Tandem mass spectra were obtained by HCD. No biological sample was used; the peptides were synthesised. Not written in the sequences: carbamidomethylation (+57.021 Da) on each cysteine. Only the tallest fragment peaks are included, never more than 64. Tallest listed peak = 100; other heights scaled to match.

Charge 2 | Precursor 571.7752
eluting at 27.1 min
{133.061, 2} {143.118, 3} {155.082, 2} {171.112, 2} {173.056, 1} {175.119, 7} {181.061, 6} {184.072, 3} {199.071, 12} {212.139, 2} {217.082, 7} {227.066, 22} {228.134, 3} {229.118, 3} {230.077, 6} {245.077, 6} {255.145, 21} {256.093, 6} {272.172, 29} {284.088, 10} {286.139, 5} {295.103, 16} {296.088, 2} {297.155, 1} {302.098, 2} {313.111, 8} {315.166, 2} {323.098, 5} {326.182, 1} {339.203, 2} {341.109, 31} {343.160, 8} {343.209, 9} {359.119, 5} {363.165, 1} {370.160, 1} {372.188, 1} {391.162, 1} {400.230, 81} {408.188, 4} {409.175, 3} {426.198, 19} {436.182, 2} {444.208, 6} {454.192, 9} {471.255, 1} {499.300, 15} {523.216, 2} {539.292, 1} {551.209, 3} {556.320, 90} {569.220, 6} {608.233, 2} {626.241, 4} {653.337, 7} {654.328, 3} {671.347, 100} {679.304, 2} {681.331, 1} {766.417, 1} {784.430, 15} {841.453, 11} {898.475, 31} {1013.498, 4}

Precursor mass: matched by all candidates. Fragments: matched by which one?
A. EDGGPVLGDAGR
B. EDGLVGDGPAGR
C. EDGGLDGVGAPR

Choose C, EDGGLDGVGAPR.

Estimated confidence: almost certain
Identified fragments: y1 = 175.119, y2 = 272.172, y3 = 343.209, y4 = 400.230, y5 = 499.300, y6 = 556.320, y7 = 671.347, y8 = 784.430, y9 = 841.453, y10 = 898.475, y11 = 1013.498, b2 = 245.077, b3 = 302.098, b4 = 359.119, y2-NH3 = 255.145, y3-NH3 = 326.182, y6-NH3 = 539.292, y7-H2O = 653.337, y8-H2O = 766.417, b2-H2O = 227.066, b3-H2O = 284.088, b4-H2O = 341.109, b5-H2O = 454.192, b6-H2O = 569.220, b7-H2O = 626.241, a2 = 217.082, internal GL-CO = 143.118, internal GL = 171.112, internal DG = 173.056, internal GGL = 228.134, internal LD = 229.118, internal DGG = 230.077, internal GLD = 286.139, internal DGGL = 343.160